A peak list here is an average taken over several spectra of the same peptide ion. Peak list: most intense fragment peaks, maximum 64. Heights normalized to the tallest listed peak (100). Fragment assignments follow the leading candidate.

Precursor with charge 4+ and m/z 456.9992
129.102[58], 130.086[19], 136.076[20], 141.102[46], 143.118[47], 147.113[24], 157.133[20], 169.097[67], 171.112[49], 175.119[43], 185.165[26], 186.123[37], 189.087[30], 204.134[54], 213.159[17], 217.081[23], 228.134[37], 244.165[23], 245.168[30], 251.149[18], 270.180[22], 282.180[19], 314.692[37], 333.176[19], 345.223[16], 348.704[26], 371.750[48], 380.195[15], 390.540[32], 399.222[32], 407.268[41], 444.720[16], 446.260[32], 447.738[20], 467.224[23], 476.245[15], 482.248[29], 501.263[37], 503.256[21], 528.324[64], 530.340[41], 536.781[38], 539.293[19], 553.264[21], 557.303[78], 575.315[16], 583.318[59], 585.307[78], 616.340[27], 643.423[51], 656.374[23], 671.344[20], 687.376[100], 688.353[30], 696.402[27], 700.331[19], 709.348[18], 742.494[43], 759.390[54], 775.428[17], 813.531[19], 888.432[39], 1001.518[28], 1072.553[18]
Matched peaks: 557.30 (b(5)+) | 585.31 (y(10)++) | 528.32 (y(4)+) | 759.39 (y(6)+) | 171.11 (b(2)+) | 143.12 (a(2)+) | 175.12 (y(1)+) | 888.43 (y(7)+) | 536.78 (y(9)++) | 501.26 (y(8)++) | 390.54 (y(10)+++) | 688.35 (y(5)+) | 1001.52 (y(8)+) | 656.37 (b(6)+) | 282.18 (internal PAL) | 539.29 (b(5)-H2O+) | 1072.55 (y(9)+) | 444.72 (y(7)++) | 380.20 (y(6)++)
Possible peptides:
#1 VAK(+57.02)SNVPALEAC(+57.02)PQKR - possible, 50%
#2 (+57.02)-VAKSNVPALEAC(+57.02)PQKR - possible, 45%
Protein match: Small ribosomal subunit protein uS12 (rpsL, P0A7S3)
Protein positions: 16-31
Taxon: Escherichia coli

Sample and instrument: The sample under study is from Escherichia coli. These are HCD spectra.